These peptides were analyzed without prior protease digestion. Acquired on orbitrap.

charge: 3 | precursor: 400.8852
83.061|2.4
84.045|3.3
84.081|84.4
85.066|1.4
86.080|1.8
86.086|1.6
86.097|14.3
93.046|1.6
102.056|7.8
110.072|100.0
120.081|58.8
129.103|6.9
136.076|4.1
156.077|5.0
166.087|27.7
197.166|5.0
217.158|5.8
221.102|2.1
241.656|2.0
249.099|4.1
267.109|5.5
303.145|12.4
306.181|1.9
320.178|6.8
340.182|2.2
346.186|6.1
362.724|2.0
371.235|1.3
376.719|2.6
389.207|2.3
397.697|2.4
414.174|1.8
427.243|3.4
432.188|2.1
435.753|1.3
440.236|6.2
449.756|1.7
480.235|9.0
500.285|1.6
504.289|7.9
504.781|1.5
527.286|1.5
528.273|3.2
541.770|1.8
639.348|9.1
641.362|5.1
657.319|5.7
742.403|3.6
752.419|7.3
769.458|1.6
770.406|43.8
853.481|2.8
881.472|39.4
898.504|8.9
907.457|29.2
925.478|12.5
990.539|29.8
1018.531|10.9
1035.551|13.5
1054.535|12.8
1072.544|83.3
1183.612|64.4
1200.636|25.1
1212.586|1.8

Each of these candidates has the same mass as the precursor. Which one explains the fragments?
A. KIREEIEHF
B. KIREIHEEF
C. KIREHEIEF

Choice A (KIREEIEHF). b and y ions matched: 9 for A, 4 for B and 4 for C.

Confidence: 98%
Identified fragments: 84.05: immonium E-18; 84.08: immonium K-17; 86.10: immonium L/I; 102.06: immonium E; 110.07: immonium H; 120.08: immonium F; 166.09: y1; 249.10: int EH-18; 267.11: int EH; 303.15: y2; 320.18: b5-17^2+; 376.72: b6-17^2+; 414.17: y3-18; 432.19: y3; 449.76: b7^2+; 480.24: y7^2+; 639.35: b5-17; 769.46: b6; 881.47: b7-17; 898.50: b7; 1018.53: b8-17; 1035.55: b8; 1054.54: y8-18; 1072.54: y8; 1200.64: precursor